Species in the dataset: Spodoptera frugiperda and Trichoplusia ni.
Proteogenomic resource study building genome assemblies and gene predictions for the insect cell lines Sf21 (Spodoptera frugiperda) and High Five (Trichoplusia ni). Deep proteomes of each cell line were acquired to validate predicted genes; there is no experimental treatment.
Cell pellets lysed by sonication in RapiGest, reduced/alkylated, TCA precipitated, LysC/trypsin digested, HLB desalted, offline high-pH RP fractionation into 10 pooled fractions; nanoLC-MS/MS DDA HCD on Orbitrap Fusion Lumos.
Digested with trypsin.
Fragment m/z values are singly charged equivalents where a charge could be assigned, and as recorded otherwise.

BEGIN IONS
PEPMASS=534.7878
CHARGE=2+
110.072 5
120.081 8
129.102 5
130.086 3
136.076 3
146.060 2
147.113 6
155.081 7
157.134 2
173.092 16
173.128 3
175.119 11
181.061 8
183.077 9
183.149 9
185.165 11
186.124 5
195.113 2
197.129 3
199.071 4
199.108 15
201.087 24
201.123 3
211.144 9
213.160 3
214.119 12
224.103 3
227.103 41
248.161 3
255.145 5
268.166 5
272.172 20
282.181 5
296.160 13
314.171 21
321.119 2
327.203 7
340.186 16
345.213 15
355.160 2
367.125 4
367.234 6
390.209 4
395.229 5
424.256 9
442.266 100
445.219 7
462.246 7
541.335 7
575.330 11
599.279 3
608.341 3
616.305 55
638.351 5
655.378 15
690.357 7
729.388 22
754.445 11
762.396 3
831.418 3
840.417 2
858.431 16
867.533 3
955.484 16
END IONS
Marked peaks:
y(1)	175.119
a(2)	183.149
b(2)	211.144
b(3)	340.186
int PEQ	355.160
y(3)	390.209
y(5)-NH3	599.279
y(5)	616.305
y(6)	729.388
y(7)-H2O	840.417
y(7)	858.431
y(8)	955.484
Shortlist:
- IPELPEQSR	near certain
Elemental formula: C46H77N13O16
Calculated monoisotopic mass: 1067.5611 Da
Intensity explained: 25%
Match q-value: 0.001
Precursor neutral mass: 1067.561 Da